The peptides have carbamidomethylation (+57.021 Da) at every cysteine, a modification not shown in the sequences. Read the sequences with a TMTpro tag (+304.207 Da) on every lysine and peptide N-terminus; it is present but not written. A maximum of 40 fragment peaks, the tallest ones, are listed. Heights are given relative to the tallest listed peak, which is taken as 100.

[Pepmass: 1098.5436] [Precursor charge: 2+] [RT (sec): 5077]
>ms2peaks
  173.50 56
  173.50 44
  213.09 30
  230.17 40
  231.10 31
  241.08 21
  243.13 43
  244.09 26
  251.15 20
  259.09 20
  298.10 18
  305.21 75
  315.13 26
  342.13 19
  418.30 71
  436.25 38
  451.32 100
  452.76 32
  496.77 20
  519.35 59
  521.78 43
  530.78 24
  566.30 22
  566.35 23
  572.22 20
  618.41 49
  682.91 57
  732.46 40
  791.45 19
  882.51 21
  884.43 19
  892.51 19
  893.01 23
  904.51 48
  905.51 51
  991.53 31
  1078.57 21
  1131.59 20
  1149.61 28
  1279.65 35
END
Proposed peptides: {"ITVNGDSSAETEELANEI": "90%"}
Modifications: only the fixed ones; Monoisotopic mass: 2195.0766 Da; Precursor error: -1.8 ppm; Cleavages seen: 8 of 17; Order not shown by the fragments: G5-D6, E10-I18
Fragment assignments: 243.13 -> y2-H2O; 305.21 -> tag ion; 315.13 -> internal ANE; 418.30 -> b1; 519.35 -> b2; 618.41 -> b3; 732.46 -> b4; 904.51 -> b6; 905.51 -> b6+i; 991.53 -> b7; 1078.57 -> b8; 1131.59 -> b9-H2O; 1149.61 -> b9

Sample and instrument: The sample comes from Rattus norvegicus. Sample conditions: material: whole brain. Proteins were subjected to digestion with trypsin. Spectra from Orbitrap Fusion, fragmentation method HCD.